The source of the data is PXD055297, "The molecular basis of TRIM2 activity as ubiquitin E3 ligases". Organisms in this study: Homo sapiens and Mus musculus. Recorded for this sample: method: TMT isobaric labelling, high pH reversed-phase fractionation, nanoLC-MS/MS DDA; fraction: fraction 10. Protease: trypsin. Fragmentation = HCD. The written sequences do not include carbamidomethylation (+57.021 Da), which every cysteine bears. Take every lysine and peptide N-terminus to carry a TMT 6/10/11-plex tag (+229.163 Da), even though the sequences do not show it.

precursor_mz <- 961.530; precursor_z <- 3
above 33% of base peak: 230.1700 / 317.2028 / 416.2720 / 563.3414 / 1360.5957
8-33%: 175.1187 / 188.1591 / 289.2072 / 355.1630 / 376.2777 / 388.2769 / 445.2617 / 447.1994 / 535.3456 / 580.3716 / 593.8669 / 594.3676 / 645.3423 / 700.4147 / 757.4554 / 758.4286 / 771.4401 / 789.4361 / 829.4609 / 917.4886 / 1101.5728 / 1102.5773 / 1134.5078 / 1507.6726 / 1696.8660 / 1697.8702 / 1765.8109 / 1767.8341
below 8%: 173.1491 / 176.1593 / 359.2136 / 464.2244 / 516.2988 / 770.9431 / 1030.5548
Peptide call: SQAELAKPQELQASQDQVAQVR
Confidence: 0.99
Mods: only the fixed ones; Monoisotopic mass: 2881.5663 Da; Bonds covered: 11 of 21; From protein: Pericentrin (Pcnt, P48725); Location: 859-880; Species: Mus musculus; Neutral mass: 2881.568 Da
Interpreted peaks: y1 = 175.1187; cleaved tag = 230.1700; a1 = 289.2072; b1 = 317.2028; int. PQE = 355.1630; b2 = 445.2617; b3 = 516.2988; b7++ = 593.8669; b7++ isotope = 594.3676; b4 = 645.3423; y6 = 700.4147; b5 = 758.4286; b10++ = 770.9431; b6 = 829.4609; y10 = 1101.5728; y10 isotope = 1102.5773; y15 = 1696.8660